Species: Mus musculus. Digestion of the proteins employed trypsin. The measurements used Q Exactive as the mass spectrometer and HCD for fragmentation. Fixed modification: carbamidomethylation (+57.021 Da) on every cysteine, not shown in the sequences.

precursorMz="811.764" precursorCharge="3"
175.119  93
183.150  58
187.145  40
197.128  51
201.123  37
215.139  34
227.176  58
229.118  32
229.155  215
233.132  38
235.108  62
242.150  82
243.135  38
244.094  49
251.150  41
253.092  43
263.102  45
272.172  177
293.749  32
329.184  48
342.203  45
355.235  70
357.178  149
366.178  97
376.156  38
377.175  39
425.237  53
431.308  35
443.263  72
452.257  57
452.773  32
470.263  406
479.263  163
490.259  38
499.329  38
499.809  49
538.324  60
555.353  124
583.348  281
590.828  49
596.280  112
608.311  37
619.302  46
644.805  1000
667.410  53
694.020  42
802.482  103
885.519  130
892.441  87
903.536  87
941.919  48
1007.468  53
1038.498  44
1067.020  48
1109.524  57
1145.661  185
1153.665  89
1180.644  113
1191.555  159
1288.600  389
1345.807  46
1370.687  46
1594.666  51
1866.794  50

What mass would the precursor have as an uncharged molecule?
2432.270 Da; that is (m/z − 1.00728) times 3.

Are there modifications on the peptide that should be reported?
No reportable modification.

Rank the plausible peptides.
VEHLPLLTIEPPSDSSVELSDR
Assignment confidence: confident, 99%

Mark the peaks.
y1 = 175.12, internal-LT-28 = 187.15, internal-LT-18 = 197.13, a2 = 201.12, internal-LT = 215.14, internal-LL = 227.18, b2 = 229.12, internal-IE = 243.14, internal-HL = 251.15, internal-VEL = 342.20, b3 = 366.18, y3 = 377.18, b8-18^2 = 443.26, b4 = 479.26, y4 = 490.26, b9-18^2 = 499.81, y11^2 = 596.28, y5 = 619.30, y12^2 = 644.81, b7 = 802.48, b8-18 = 885.52, y8 = 892.44, b8 = 903.54, y9 = 1007.47, b10 = 1145.66, y11 = 1191.56, y12 = 1288.60